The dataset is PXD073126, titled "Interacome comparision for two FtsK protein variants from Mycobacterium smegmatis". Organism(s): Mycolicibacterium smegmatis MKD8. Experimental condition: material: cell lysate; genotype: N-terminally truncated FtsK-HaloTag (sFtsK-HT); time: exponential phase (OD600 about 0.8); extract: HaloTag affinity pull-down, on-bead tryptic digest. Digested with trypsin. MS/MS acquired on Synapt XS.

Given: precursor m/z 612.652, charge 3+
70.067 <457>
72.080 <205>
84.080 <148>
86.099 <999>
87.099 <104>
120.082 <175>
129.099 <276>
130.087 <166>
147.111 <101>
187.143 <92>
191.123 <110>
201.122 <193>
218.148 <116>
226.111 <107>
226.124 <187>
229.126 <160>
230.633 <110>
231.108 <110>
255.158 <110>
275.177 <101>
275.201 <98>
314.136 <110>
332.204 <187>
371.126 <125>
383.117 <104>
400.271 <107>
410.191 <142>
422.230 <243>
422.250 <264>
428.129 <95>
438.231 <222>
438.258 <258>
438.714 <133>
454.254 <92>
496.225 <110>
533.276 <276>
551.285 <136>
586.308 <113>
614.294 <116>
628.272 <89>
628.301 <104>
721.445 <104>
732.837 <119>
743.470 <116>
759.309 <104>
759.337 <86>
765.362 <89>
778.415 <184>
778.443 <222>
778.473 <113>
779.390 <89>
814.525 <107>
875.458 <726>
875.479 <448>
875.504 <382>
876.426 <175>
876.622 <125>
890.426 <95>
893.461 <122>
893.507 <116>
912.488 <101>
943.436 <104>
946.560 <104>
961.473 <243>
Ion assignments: 70.067: Imm-P; 72.080: Imm-V; 84.080: Imm-K-17; 86.099: Imm-L/I; 120.082: Imm-F; 130.087: y1-17; 147.111: y1; 201.122: y2-17; 218.148: y2; 275.177: y3; 438.231: y9^2+; 533.276: y5-18; 551.285: y5; 759.337: b8-18; 778.415: y8; 875.458: y9; 890.426: b9; 943.436: b10-18; 961.473: b10
Peptide: GGDDTLFALAPGAVEFGAK
Confidence: 90%
Modified residues: none | Chemical formula: C83H126N20O27 | Protein: Large ribosomal subunit protein bL27 (rpmA, A0R150) | Taxon: Mycolicibacterium smegmatis | Order not fixed by the main ion series: G1-L9, G12-V14, E15-F16